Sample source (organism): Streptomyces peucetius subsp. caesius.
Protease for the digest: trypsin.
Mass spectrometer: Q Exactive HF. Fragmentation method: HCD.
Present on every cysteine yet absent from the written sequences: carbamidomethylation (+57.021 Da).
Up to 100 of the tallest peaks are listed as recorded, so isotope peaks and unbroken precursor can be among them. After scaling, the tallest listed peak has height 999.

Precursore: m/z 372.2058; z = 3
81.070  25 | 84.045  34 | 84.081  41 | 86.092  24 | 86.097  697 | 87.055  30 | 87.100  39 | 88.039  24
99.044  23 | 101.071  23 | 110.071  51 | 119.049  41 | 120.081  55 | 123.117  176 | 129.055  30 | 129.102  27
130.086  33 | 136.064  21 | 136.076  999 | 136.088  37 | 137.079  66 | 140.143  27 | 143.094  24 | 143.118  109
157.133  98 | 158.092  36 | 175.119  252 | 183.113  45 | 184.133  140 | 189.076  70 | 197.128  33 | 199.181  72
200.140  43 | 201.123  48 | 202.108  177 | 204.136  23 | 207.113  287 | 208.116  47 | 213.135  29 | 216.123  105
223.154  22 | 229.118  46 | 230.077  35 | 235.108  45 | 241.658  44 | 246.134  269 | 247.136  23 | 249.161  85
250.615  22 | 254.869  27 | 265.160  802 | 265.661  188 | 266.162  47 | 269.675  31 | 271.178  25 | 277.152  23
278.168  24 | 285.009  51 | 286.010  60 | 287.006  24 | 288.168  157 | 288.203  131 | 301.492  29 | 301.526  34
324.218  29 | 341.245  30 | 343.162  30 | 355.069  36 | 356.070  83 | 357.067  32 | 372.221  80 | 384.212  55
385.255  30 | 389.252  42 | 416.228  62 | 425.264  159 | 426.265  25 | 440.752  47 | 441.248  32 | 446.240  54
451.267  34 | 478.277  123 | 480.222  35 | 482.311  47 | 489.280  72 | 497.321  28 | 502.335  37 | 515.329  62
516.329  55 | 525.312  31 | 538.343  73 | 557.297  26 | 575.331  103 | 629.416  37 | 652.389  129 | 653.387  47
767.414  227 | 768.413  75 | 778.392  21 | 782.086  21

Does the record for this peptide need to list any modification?
No modifications to list.

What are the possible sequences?
AYLDNLHIR
Probability: 0.99

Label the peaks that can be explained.
86.097 -> L/I immonium; 87.055 -> N immonium; 87.100 -> L/I immonium isotope; 88.039 -> D immonium; 110.071 -> H immonium; 136.076 -> Y immonium; 137.079 -> Y immonium isotope; 158.092 -> y1-NH3; 175.119 -> y1; 201.123 -> int(LD-CO); 207.113 -> a2; 208.116 -> a2 isotope; 213.135 -> y3^2+; 229.118 -> int(LD); 230.077 -> int(DN); 235.108 -> b2; 249.161 -> int(YL-CO); 269.675 -> y4^2+; 271.178 -> y2-NH3; 277.152 -> int(YL); 288.203 -> y2; 343.162 -> int(LDN); 384.212 -> y6^2+; 425.264 -> y3; 426.265 -> y3 isotope; 440.752 -> y7^2+; 478.277 -> int(NLHI); 480.222 -> int(DNLH); 538.343 -> y4; 652.389 -> y5; 653.387 -> y5 isotope; 767.414 -> y6; 768.413 -> y6 isotope